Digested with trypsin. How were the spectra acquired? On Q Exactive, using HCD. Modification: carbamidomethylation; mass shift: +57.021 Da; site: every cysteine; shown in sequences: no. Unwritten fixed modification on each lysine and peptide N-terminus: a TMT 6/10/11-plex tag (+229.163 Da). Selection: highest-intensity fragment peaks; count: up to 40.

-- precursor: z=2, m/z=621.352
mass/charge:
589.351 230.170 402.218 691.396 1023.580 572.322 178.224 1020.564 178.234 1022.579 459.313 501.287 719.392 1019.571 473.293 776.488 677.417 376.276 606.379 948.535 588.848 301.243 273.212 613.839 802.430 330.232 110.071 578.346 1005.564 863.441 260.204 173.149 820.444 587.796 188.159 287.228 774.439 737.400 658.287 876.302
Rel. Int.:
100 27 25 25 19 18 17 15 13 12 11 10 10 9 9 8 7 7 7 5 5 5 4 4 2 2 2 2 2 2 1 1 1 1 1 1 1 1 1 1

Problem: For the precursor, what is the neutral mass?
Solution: (m/z − 1.00728) × 2 = 1240.689 Da.

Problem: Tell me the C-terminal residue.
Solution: K (lysine).

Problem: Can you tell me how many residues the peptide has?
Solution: 7 residues long.

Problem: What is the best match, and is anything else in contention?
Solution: GDVAFM[+15.9949]K 0.98

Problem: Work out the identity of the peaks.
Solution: 230.170 tag ion | 376.276 y1 | 402.218 b2 | 459.313 y2-CH4SO | 473.293 a3 | 501.287 b3 | 572.322 b4 | 589.351 prec-CH4SO^2+ | 606.379 y3-CH4SO | 677.417 y4-CH4SO | 691.396 a5 | 719.392 b5 | 776.488 y5-CH4SO | 802.430 b6-CH4SO

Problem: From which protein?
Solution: Inhibitor of carbonic anhydrase (Inhca, A0ABK0LXQ3), residues 658 to 664; the same sequence is also encoded elsewhere (other genes: 1).

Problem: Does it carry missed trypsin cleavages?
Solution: The peptide contains none.

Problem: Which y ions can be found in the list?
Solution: y1.